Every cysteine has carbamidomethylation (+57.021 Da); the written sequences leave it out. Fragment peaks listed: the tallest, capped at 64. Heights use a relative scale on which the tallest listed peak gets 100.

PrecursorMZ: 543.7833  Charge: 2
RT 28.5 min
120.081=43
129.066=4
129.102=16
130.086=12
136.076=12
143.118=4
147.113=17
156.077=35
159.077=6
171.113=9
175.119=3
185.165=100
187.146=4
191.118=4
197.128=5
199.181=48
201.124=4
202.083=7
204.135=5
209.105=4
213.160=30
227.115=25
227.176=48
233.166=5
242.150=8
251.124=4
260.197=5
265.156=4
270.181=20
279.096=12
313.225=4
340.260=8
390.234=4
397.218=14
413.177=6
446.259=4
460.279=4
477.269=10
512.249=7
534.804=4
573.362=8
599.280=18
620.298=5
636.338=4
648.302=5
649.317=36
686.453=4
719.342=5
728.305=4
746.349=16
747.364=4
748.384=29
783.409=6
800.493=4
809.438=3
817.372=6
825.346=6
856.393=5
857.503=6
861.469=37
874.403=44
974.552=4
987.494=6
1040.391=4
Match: VLGYYCRR (weak)
Matched peaks: y1 175.119 | y5 817.372 | y6 874.403 | y7 987.494 | b2 213.160 | b3 270.181 | a2 185.165 | immonium Y 136.076

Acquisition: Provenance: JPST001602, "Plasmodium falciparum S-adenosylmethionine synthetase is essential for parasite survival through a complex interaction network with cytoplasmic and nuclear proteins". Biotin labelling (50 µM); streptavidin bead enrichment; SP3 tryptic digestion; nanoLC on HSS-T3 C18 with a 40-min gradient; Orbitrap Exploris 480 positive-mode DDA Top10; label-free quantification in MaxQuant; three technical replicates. Conditions of this sample: organism: Plasmodium falciparum; strain: NF54; extract: streptavidin pull-down of biotinylated proteins; method: nanoLC-MS/MS Orbitrap Exploris 480 DDA positive mode. Protein digestion was performed with trypsin. Ion dissociation was performed by HCD.